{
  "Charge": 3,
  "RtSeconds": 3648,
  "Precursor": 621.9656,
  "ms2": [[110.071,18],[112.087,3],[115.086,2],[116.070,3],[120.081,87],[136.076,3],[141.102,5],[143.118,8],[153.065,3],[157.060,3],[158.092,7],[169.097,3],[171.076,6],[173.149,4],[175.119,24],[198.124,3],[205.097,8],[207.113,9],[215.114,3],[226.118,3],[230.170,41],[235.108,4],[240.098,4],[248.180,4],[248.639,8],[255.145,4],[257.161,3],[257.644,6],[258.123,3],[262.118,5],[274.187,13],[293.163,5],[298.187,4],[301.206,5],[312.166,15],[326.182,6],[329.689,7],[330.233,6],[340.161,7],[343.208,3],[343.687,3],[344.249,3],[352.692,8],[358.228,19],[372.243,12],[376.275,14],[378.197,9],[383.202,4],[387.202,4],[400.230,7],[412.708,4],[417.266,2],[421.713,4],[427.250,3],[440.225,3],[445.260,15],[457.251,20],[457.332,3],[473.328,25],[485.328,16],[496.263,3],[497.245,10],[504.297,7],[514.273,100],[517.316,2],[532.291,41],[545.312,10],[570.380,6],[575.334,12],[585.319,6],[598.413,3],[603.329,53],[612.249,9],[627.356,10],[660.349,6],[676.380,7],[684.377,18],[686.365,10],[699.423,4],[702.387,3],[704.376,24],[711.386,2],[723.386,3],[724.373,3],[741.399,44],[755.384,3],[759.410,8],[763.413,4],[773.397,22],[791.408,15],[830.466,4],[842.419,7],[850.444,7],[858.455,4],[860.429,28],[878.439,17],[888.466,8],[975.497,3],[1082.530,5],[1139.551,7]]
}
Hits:
- (+229.16)-QSSATSSFGGLGGGS(+79.97)VR, firm
Precursor mass error: +1.2 ppm; Share of listed intensity explained: 59%; Protein match: Keratin, type I cytoskeletal 19 (KRT19, P08727); Location: 8-24; Taxon: Homo sapiens
Fragment annotation: imm R-NH3 112.087 | imm F 120.081 | y1-NH3 158.092 | y1 175.119 | int FG 205.097 | int SF-CO 207.113 | cleaved tag 230.170 | int SF 235.108 | y2-NH3 257.161 | int FGG 262.118 | y2 274.187 | a1 330.233 | y3-H3PO4 343.208 | b1 358.228 | y4-H3PO4 400.230 | a2 417.266 | b2-H2O 427.250 | b2 445.260 | y5-H3PO4 457.251 | a3 504.297 | b3 532.291 | a4 575.334 | b4-H2O 585.319 | b4 603.329 | y6 612.249 | y7-H3PO4 627.356 | a5 676.380 | y8-H3PO4 684.377 | b5-H2O 686.365 | b5 704.376 | y9-H3PO4 741.399 | a6 763.413 | b6-H2O 773.397 | b6 791.408 | a7 850.444 | b7-H2O 860.429 | b7 878.439 | y10-H3PO4 888.466 | y11-H3PO4 975.497 | b9 1082.530 | b10 1139.551

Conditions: Species: Homo sapiens. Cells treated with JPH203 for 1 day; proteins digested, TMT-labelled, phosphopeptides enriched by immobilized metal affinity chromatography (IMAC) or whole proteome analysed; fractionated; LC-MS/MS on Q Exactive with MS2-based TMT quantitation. Experimental condition: strain: HuCCT1; material: biliary tract cancer cells; extract: IMAC phosphopeptide enrichment. For digestion, trypsin was used. The experiment used Q Exactive as its mass spectrometer.